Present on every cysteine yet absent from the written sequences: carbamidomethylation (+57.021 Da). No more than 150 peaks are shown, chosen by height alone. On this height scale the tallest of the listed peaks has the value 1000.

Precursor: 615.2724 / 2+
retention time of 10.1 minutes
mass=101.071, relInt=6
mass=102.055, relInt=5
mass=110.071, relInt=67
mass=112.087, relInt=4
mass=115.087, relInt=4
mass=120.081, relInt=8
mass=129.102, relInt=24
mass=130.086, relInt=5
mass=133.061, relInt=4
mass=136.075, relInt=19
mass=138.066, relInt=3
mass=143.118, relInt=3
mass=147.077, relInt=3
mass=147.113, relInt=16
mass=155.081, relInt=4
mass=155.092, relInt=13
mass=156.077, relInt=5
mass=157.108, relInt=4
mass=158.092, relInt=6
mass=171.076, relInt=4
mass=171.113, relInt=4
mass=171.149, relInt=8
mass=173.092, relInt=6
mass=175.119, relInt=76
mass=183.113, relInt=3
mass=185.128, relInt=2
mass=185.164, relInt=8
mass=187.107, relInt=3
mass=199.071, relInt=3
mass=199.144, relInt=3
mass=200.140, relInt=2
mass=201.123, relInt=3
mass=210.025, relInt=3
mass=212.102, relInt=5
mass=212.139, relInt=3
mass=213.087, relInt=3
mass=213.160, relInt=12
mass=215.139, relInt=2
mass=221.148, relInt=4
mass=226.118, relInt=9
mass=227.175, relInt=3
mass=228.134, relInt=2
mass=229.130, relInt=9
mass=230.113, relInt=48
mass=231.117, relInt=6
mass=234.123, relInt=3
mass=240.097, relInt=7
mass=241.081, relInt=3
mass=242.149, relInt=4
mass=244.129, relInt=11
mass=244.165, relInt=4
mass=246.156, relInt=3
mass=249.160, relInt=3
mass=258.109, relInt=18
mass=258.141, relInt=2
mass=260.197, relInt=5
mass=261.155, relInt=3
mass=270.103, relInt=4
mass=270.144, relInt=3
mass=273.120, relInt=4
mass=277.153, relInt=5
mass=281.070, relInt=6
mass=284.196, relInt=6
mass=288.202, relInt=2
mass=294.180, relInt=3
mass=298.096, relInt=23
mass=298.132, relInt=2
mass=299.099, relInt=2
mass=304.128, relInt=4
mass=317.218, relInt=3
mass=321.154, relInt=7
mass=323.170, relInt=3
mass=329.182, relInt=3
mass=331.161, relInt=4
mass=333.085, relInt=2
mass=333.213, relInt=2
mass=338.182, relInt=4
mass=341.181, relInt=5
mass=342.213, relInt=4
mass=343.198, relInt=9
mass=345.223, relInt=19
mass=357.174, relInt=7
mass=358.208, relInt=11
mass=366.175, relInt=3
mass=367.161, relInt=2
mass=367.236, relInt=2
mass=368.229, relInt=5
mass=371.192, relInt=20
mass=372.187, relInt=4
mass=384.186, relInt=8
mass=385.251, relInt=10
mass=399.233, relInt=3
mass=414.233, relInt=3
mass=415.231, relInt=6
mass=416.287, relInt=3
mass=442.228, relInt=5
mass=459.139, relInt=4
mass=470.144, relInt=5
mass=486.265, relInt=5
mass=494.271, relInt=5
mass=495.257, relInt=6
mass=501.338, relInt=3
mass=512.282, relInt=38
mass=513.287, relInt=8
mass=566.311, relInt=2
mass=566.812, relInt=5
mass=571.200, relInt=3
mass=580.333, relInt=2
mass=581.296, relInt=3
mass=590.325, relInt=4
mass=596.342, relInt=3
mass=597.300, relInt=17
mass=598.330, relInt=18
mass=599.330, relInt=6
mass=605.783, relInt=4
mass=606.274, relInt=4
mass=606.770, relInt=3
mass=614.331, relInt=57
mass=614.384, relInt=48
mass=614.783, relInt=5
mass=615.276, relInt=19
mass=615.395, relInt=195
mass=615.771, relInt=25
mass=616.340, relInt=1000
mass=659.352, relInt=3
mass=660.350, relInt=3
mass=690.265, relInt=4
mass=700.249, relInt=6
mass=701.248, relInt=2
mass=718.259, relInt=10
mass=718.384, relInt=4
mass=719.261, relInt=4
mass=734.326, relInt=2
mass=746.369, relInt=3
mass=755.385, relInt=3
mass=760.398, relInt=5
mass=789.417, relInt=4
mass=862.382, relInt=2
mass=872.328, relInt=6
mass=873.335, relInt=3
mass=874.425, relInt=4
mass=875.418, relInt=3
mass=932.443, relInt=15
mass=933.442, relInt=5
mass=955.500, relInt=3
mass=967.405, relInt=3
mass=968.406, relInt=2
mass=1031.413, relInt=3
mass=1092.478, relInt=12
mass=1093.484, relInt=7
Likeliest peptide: HCGDTFPGPNK
Match probability: 0.99
Chemical formula: C52H76N16O17S
Calculated mass: 1228.5295 Da
Precursor mass error: +0.6 ppm
Explained intensity: 14%
Bonds covered: 10 of 10
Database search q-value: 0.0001
Observed mass: 1228.530 Da
Stretches of unproven order: none
Peaks accounted for: 110.071 is immonium H, 120.081 is immonium F, 129.102 is y1-H2O, 130.086 is y1-NH3, 147.113 is y1, 244.129 is y2-NH3, 261.155 is y2, 270.103 is a2, 298.096 is b2, 299.099 is b2+i, 333.085 is CGD internal, 341.181 is y3-NH3, 358.208 is y3, 366.175 is PGPN internal, 372.187 is y7-NH3(2+), 415.231 is y4, 470.144 is b4, 495.257 is y5-NH3, 512.282 is y5, 513.287 is y5+i, 659.352 is y6, 690.265 is a6, 700.249 is b6-H2O, 701.248 is b6-H2O+i, 718.259 is b6, 719.261 is b6+i, 760.398 is y7, 872.328 is b8, 873.335 is b8+i, 875.418 is y8, 932.443 is y9, 933.442 is y9+i, 1092.478 is y10, 1093.484 is y10+i

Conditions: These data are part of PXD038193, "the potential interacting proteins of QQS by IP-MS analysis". Sample organism: Arabidopsis thaliana. The sample: material: anthers; time: flower stage 12-15; genotype: QQS overexpression (35S:QQS-GFP); extract: anti-GFP immunoprecipitation. The proteins underwent trypsin digestion. Fragmentation by HCD; spectra measured on LTQ.